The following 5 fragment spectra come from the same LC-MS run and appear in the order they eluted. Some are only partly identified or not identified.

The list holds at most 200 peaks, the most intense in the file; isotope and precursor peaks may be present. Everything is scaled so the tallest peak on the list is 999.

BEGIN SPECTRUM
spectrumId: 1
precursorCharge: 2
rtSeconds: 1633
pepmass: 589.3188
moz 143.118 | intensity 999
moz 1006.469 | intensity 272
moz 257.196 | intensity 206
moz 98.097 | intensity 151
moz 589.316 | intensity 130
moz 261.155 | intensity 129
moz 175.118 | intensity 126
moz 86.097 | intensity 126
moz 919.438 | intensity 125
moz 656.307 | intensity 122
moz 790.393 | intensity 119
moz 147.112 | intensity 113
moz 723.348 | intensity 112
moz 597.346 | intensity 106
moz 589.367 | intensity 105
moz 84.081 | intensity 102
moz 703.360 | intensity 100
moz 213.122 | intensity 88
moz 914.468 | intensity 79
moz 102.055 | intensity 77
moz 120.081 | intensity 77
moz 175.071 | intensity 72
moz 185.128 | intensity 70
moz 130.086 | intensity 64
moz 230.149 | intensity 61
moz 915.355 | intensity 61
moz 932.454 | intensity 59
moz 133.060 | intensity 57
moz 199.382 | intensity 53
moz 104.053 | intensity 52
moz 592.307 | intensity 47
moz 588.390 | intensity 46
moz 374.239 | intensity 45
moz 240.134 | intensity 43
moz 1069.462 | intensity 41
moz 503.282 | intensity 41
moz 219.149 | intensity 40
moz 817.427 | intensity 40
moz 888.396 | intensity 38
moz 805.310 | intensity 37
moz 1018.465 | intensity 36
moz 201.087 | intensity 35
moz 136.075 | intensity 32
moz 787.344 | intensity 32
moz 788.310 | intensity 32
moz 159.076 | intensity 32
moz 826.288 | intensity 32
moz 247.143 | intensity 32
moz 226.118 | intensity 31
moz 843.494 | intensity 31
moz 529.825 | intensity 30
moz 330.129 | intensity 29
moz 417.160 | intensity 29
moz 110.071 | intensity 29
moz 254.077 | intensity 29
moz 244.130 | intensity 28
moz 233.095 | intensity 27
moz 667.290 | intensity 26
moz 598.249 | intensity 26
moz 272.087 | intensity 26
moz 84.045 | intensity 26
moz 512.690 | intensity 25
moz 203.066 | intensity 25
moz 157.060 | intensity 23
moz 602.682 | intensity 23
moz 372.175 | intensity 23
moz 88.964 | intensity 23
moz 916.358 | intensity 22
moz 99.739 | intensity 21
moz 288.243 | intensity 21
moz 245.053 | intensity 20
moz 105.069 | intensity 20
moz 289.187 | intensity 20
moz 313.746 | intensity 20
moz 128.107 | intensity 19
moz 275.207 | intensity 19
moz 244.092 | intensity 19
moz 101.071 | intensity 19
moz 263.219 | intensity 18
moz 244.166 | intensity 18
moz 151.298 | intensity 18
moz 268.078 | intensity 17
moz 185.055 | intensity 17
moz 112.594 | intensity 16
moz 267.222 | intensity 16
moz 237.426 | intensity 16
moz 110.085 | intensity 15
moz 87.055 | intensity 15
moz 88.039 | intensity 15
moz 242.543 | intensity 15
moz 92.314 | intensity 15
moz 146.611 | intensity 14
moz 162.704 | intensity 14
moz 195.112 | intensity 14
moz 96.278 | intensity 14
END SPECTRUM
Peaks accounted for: 147.112 (y1 +K), 261.155 (y2 +N), 374.239 (y3 +I), 230.149 (b2 +TK), 130.086 (y1-NH3), 244.130 (y2-NH3), 213.122 (b2-NH3), 589.316 (precursor++), 84.045 (immonium E-H2O), 84.081 (immonium K-NH3), 86.097 (immonium L/I), 87.055 (immonium N), 102.055 (immonium E), 104.053 (immonium M)
Ranking:
1) TKMINESINK [low, 50%]
Probable co-eluting peptide: DSSTMGYM(ox)AAK, charge 2, m/z 589.25; its peaks: 203.066 (b2), 289.187 (y3), 656.307 (y6), 787.344 (y7), 888.396 (y8)

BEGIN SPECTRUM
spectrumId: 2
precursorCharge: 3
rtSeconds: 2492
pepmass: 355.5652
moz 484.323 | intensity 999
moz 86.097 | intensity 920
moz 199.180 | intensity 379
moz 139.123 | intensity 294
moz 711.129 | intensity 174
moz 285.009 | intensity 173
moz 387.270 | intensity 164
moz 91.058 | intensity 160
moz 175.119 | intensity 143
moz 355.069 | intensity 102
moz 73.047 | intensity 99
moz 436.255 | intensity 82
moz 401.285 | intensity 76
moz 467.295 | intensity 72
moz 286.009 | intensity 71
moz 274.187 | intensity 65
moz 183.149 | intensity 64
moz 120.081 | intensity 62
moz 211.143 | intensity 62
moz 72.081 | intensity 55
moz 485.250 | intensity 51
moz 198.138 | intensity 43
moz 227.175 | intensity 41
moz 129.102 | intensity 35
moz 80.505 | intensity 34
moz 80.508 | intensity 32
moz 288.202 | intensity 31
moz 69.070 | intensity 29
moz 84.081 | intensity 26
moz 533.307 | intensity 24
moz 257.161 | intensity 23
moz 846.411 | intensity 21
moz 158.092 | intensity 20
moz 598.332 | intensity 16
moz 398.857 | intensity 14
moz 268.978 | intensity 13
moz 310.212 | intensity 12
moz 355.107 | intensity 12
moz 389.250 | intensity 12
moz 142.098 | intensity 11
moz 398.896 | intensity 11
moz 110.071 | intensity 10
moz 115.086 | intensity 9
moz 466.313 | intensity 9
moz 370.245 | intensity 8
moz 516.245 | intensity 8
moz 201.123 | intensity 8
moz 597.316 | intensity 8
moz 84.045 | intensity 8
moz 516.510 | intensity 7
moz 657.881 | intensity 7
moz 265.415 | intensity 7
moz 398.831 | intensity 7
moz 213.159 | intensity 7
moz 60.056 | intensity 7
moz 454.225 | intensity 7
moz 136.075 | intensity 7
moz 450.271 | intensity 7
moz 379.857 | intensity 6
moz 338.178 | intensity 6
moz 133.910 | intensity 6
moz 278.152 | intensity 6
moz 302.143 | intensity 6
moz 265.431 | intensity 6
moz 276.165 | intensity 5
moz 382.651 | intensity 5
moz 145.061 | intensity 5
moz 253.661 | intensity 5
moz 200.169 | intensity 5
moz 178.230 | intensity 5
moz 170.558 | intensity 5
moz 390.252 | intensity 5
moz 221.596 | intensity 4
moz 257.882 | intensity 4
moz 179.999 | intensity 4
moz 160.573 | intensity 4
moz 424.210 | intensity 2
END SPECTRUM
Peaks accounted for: 175.119 (y1 +R), 288.202 (y2 +I), 401.285 (y3 +L), 276.165 (b5++), 389.250 (b7++ +LL), 158.092 (y1-NH3), 436.255 (b4-H2O), 533.307 (b5-H2O), 201.123 (a2), 72.081 (immonium V), 84.045 (immonium E-H2O), 84.081 (immonium K-NH3), 86.097 (immonium L/I)
Ranking:
1) EVKPPLLIR [low, 50%]

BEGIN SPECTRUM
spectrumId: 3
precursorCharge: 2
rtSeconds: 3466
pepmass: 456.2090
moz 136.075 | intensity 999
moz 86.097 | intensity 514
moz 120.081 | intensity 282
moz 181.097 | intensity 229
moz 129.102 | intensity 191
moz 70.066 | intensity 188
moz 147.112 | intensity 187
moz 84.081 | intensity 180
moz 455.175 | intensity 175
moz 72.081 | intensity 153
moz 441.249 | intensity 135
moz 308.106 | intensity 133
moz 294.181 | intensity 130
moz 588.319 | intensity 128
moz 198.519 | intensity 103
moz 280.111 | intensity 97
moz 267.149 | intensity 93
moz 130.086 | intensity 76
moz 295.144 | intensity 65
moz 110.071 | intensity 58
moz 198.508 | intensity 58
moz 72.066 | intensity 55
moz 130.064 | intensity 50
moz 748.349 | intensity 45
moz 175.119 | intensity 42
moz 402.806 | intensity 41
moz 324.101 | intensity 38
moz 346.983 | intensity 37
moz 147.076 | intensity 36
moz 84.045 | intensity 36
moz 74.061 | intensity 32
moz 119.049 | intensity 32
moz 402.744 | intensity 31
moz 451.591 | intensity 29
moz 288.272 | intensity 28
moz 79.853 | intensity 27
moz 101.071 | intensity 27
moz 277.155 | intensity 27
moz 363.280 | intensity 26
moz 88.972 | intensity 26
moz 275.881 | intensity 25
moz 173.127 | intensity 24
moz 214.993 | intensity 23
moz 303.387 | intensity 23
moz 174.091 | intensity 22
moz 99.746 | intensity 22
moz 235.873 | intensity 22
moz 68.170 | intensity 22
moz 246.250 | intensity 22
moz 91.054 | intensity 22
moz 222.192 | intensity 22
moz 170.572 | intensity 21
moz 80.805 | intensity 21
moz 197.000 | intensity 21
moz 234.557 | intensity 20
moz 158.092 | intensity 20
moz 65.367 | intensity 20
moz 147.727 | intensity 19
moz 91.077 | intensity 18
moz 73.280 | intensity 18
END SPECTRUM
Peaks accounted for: no ion series assigned
Ranking: unknown

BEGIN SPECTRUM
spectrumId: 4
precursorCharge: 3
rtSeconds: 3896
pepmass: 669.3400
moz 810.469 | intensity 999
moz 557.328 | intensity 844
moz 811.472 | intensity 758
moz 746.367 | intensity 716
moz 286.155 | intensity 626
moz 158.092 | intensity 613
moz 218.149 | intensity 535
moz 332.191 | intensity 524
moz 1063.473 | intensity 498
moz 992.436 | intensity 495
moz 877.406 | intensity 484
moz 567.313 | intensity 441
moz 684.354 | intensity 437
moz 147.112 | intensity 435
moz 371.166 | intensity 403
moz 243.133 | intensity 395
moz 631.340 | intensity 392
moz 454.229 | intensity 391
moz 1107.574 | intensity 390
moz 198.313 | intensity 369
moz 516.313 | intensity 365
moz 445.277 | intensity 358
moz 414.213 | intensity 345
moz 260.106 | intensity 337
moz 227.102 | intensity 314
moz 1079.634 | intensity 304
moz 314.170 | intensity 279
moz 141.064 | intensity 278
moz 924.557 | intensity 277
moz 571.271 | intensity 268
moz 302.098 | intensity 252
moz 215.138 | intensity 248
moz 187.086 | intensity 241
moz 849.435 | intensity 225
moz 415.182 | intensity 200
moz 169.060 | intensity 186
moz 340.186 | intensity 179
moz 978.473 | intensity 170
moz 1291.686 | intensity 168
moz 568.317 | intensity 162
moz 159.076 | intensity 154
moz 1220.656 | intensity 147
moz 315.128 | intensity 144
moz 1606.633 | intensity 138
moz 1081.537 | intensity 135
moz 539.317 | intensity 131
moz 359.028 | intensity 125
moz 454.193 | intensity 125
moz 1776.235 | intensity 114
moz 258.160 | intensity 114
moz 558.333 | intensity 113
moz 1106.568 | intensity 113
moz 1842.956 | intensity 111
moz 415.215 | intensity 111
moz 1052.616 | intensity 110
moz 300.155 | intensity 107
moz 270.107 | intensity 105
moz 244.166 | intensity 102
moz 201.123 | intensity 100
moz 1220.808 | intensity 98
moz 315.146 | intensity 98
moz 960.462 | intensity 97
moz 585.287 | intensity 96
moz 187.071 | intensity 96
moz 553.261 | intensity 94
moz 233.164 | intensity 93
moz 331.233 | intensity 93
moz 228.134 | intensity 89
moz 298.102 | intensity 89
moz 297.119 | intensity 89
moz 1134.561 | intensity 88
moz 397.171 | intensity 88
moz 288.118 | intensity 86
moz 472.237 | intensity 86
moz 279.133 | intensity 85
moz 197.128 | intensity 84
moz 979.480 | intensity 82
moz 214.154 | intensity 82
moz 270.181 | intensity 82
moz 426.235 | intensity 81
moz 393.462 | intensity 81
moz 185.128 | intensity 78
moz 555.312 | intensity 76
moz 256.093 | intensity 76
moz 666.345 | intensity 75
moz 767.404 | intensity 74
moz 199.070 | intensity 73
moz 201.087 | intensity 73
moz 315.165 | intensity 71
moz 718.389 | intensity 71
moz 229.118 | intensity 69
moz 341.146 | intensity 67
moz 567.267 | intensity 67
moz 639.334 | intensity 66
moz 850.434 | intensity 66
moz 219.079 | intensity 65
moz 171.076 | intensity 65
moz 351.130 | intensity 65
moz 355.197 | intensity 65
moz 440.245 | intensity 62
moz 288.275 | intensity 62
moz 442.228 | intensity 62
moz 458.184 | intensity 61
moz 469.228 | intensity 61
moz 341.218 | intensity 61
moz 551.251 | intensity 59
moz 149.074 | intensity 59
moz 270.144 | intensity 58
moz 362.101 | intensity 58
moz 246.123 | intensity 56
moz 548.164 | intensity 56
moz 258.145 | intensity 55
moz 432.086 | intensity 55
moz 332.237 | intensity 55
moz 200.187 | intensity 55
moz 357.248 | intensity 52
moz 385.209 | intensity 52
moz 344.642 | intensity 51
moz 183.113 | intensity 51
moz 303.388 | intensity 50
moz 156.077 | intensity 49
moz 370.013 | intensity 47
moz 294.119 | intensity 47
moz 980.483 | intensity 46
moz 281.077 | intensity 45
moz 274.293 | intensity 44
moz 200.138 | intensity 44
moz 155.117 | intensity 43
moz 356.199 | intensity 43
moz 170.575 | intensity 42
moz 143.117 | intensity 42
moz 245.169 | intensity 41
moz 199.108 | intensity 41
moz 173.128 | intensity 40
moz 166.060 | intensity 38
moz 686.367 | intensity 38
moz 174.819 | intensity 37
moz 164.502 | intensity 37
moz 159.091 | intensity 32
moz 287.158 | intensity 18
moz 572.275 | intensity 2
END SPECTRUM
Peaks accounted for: no ion series assigned
Ranking: none found
Some peaks fit a peptide that may have been co-isolated: LEGDIGVMQADMDDAINAK, charge 3, m/z 669.31; its peaks: 147.112 (y1), 218.149 (y2), 243.133 (b2), 300.155 (b3), 332.191 (y3), 415.182 (b4), 445.277 (y4), 516.313 (y5), 585.287 (b6), 631.340 (y6), 684.354 (b7), 746.367 (y7), 877.406 (y8), 992.436 (y9), 1063.473 (y10)

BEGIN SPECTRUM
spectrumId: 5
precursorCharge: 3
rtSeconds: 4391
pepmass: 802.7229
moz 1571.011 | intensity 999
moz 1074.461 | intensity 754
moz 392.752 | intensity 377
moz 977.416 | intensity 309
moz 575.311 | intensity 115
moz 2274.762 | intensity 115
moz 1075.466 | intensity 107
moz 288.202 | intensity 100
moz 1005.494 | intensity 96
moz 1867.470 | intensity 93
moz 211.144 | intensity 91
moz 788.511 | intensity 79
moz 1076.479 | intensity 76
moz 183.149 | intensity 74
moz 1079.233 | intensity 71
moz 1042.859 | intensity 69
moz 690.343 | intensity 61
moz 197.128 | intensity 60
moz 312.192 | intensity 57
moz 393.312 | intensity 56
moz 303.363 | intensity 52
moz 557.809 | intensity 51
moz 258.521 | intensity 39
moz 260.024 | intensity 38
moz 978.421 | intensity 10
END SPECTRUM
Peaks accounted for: no ion series assigned
Ranking: unassigned

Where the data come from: The specimen is from Schistosoma mansoni. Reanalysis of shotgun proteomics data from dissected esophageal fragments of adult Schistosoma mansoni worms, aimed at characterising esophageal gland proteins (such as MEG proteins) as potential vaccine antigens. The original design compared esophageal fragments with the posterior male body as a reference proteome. Conditions of this sample: material: esophageal fragment of adult worm; time: adult, 45 days after mouse infection. Proteins were proteolysed with trypsin. Measurements were performed with Q Exactive HF as the instrument.